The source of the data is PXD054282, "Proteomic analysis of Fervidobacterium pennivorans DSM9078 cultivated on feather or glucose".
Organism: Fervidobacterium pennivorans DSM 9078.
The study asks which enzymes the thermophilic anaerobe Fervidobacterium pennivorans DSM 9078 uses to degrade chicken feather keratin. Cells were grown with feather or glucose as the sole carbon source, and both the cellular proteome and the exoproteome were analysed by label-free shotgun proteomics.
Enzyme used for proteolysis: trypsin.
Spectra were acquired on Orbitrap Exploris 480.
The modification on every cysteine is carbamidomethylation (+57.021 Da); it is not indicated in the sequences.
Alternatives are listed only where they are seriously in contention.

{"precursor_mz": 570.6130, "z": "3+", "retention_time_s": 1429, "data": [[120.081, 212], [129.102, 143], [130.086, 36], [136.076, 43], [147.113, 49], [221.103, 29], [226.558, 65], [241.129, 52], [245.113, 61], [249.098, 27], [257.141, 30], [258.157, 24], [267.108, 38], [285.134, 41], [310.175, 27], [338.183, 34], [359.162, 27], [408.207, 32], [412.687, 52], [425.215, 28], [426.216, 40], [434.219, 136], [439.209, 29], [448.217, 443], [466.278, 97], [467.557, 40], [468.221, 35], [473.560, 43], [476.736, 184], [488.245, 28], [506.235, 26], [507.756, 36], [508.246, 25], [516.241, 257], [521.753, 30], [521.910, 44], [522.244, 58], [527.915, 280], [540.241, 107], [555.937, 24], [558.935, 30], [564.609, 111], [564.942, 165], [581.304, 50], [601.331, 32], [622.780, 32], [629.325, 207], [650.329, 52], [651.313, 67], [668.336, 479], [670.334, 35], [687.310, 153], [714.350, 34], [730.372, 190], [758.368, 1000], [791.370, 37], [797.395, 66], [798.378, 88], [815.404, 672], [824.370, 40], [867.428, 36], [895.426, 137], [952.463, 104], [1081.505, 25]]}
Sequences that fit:
  TREEIEHFSDRYK, probability 0.99
Theoretical neutral mass: 1708.8169 Da
Error: +0.2 ppm
Share of listed intensity explained: 79%
Cleavages seen: 10 of 12
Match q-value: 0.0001
Source protein: M18 family aminopeptidase (Ferpe_0782, H9UBK6)
Protein positions: 12-24
Observed mass: 1708.817 Da
Fragment annotation: imm(F) = 120.081, y1-H2O = 129.102, y1-NH3 = 130.086, imm(Y) = 136.076, y1 = 147.113, b2-NH3 = 241.129, internal-EH-H2O = 249.098, internal-HF-CO = 257.141, b2 = 258.157, internal-EH = 267.108, internal-HF = 285.134, y2 = 310.175, y6²⁺ = 408.207, b7-H2O²⁺ = 439.209, b7²⁺ = 448.217, y3 = 466.278, y7-NH3²⁺ = 468.221, y7²⁺ = 476.736, a4 = 488.245, internal-FSDR = 506.235, b4 = 516.241, b8²⁺ = 521.753, prec-H2O³⁺ = 564.609, prec-NH3³⁺ = 564.942, y4 = 581.304, a5 = 601.331, b10²⁺ = 622.780, b5 = 629.325, y5-H2O = 650.329, y5-NH3 = 651.313, y5 = 668.336, a6 = 730.372, b6 = 758.368, y6-H2O = 797.395, y6-NH3 = 798.378, y6 = 815.404, a7 = 867.428, b7 = 895.426, y7 = 952.463, y8 = 1081.505